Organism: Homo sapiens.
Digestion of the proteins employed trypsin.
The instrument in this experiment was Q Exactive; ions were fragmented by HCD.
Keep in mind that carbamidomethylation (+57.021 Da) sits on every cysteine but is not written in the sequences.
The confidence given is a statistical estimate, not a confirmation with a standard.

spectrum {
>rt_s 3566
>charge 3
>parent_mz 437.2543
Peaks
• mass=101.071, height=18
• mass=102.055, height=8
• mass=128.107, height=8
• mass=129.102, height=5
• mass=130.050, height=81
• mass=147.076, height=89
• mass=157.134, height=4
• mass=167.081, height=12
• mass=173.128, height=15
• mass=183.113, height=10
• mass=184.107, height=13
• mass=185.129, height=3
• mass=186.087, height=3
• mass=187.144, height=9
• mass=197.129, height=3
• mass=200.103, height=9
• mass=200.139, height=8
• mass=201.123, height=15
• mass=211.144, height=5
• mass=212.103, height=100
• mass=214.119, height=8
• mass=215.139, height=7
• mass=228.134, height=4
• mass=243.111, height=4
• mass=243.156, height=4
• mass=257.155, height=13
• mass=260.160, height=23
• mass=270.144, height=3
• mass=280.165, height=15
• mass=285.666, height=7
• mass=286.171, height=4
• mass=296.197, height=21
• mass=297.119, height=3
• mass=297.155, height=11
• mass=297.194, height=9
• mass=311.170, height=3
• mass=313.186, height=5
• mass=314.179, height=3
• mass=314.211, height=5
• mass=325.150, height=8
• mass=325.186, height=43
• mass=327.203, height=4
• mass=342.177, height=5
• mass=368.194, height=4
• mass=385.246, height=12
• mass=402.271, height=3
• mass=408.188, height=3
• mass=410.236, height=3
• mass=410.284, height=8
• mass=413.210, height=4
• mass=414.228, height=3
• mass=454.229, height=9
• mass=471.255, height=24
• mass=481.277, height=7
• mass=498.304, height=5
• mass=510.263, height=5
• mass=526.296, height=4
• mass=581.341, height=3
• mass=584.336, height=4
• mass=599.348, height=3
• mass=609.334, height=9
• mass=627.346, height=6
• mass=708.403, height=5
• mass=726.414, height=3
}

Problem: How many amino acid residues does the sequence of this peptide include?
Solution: Its length is 13 residues.

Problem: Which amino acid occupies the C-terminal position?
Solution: The residue is glutamine (Q).

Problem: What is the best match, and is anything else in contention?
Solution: VTIAQGGVLPNIQ, probability 0.99

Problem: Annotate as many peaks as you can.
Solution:
101.071 → imm(Q)
130.050 → y1-NH3
147.076 → y1
157.134 → internal IA-CO
173.128 → a2
183.113 → b2-H2O
184.107 → internal PN-CO
185.129 → internal IA
186.087 → internal QG
187.144 → internal TI-CO
197.129 → internal TI-H2O
200.103 → internal AQ
200.139 → internal NI-CO
201.123 → b2
211.144 → internal LP
212.103 → internal PN
214.119 → internal GGV
215.139 → internal TI
228.134 → internal NI
243.111 → internal QGG
260.160 → y2
296.197 → b3-H2O
313.186 → internal IAQ
314.211 → b3
325.186 → internal LPN
327.203 → internal GGVL
342.177 → internal QGGV
385.246 → b4
454.229 → y4-NH3
471.255 → y4
584.336 → y5
599.348 → a7
609.334 → b7-H2O
627.346 → b7
708.403 → b8-H2O
726.414 → b8

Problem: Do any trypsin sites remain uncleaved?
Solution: None were missed.

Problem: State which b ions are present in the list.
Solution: b2, b3, b4, b7 and b8.

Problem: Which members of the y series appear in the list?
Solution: y1, y2, y4 and y5.

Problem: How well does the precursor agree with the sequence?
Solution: The calculated value is m/z 437.2540, and the resulting error is +0.7 ppm.